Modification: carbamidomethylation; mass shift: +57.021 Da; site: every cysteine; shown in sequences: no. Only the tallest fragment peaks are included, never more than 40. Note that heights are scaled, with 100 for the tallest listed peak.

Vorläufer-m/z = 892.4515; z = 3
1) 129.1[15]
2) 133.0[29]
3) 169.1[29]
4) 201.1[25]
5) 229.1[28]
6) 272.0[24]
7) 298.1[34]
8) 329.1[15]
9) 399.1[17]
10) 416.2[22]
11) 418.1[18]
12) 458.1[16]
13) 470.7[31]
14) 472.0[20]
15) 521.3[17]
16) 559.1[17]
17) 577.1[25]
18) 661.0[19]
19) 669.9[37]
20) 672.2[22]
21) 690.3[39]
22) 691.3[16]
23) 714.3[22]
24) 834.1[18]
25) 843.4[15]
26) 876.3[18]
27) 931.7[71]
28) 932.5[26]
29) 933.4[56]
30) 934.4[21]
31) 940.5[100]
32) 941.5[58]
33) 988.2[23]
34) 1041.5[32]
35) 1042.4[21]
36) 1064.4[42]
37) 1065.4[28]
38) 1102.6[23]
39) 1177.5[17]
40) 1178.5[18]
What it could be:
1. (-17.03)-QLHNTLWGMLCPAETPEGAAVGLVK | 99%
Formula: C119H187N31O35S2
Calculated mass: 2674.3247 Da
Precursor mass error: +3.0 ppm
Backbone bonds with an ion: 13 of 24
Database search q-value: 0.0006
Organism: Drosophila melanogaster
Marked peaks: 940.5 y10 | 941.5 y10 iso1 | 933.4 b8 | 1064.4 b9 | 690.3 b6 | 669.9 y14 2+ | 1041.5 y11 | 470.7 y10 2+ | 1065.4 b9 iso1 | 229.1 y2-NH3 | 577.1 b5 | 714.3 y8 | 672.2 b6-H2O | 416.2 y4 | 934.4 b8 iso1 | 1042.4 y11 iso1 | 661.0 y14-H2O 2+ | 876.3 b7 | 1177.5 b10 | 399.1 y4-NH3 | 559.1 b5-H2O | 521.3 y11 2+ | 691.3 b6 iso1 | 458.1 b4-H2O | 843.4 y9 | 329.1 y7 2+

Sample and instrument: The study's record names Drosophila melanogaster and Homo sapiens. Enzyme used for proteolysis: trypsin. Measured on Orbitrap Fusion. MS2 resolution: low (0.5 m/z tolerance).